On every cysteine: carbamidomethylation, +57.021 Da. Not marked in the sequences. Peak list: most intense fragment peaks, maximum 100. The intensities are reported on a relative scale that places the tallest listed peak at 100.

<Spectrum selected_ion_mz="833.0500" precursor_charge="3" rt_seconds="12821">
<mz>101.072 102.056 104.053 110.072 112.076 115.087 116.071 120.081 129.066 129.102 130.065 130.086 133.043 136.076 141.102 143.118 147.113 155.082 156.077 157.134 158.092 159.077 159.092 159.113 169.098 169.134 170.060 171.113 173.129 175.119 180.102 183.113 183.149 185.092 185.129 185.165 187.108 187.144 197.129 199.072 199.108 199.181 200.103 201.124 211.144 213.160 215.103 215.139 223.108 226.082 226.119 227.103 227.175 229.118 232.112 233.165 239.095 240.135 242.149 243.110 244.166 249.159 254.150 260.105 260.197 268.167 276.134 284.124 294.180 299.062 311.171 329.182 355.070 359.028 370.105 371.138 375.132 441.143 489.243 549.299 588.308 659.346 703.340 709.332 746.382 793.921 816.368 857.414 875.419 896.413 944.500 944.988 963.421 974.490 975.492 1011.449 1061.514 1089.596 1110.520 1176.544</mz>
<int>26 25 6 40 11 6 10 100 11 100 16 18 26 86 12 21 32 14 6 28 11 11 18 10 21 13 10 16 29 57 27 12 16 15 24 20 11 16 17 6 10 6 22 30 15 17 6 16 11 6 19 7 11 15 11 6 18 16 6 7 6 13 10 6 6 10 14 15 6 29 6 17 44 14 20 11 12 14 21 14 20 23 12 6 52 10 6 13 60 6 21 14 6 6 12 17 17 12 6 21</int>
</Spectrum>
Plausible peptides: {"AGAAN[Deamidated]GFLMEVCVDSVESAVNAER": 0.99}
Molecular formula: C103H165N29O39S2
Matched intensity: 30%
Cleavages seen: 13 of 23
From protein: Copper homeostasis protein cutC homolog (CUTC, Q9NTM9)
Ions assigned: immonium F 120.08 | y8 875.42 | y1 175.12 | y7 746.38 | a2 101.07 | immonium C(cam) 133.04 | immonium E 102.06 | y6 659.35 | b3 200.10 | y4 489.24 | y11 1176.54 | y5 588.31 | y10 1061.51 | y8-H2O 857.41 | b8 703.34 | CVD internal 375.13 | y1-NH3 158.09 | b2 129.07 | b10 963.42 | y9 974.49 | b9-H2O 816.37 | immonium M 104.05

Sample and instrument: The sample under study is from Homo sapiens. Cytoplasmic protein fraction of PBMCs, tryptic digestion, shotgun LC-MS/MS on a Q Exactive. Sample conditions: material: peripheral blood mononuclear cells; treatment: inflammatory stimulation; extract: cytoplasmic protein fraction; method: Q Exactive, shotgun LC-MS/MS. The peptides come from proteins digested with trypsin. Fragmentation type: HCD.